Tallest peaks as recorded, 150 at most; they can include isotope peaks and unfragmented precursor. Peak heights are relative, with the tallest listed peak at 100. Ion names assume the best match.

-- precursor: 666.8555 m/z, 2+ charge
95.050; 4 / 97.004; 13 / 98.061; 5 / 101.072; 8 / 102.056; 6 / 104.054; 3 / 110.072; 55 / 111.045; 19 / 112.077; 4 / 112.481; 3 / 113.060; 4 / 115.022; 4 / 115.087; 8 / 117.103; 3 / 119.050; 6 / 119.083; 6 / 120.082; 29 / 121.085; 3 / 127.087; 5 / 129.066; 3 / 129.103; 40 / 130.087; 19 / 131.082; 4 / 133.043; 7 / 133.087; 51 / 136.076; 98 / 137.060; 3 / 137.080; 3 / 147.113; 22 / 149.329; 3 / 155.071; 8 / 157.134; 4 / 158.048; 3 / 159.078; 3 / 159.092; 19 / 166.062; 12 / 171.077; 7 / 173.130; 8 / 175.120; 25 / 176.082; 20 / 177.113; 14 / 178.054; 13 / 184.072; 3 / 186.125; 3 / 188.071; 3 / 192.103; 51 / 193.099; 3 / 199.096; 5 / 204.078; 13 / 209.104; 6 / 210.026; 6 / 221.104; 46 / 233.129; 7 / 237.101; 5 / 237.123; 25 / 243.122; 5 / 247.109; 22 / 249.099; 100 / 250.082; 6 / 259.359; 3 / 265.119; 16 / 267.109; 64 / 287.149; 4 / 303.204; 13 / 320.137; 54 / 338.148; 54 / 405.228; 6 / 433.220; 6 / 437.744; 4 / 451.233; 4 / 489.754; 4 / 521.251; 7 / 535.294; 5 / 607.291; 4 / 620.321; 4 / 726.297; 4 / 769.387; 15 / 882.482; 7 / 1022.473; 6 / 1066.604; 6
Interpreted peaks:
m/z 147.113: y1 +K
m/z 303.204: y3 +GV
m/z 535.294: y5 +TM
m/z 769.387: y7 +AY
m/z 882.482: y8 +L
m/z 1066.604: y10 +AL
m/z 267.109: b2 +EH
m/z 338.148: b3 +A
m/z 451.233: b4 +L
m/z 129.103: y1-H2O
m/z 130.087: y1-NH3
m/z 249.099: b2-H2O
m/z 320.137: b3-H2O
m/z 433.220: b4-H2O
m/z 102.056: a1
m/z 209.104: internal HA
m/z 237.123: internal YT-CO
m/z 247.109: internal YT-H2O
m/z 265.119: internal YT
m/z 104.054: imm M
m/z 110.072: imm H
m/z 136.076: imm Y
m/z 137.080: imm Y isotope
Best hit: EHALLAYTMGVK
Probability correct: 99%
Mods: none; Molecular formula: C60H97N15O17S; Monoisotopic mass: 1331.6908 Da; Intensity explained: 55%; Residues whose order the peaks leave open: E1-H2, A6-Y7, T8-M9, G10-V11

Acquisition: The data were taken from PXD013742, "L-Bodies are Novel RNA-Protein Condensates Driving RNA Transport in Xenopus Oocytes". The specimen is from Xenopus laevis. Experimental condition: material: oocyte lysate, cross-linked, size-exclusion void-volume fractions; time: stage II oocyte; treatment: control IgG immunoprecipitation. Proteins were proteolysed with trypsin. The spectra were recorded on Q Exactive.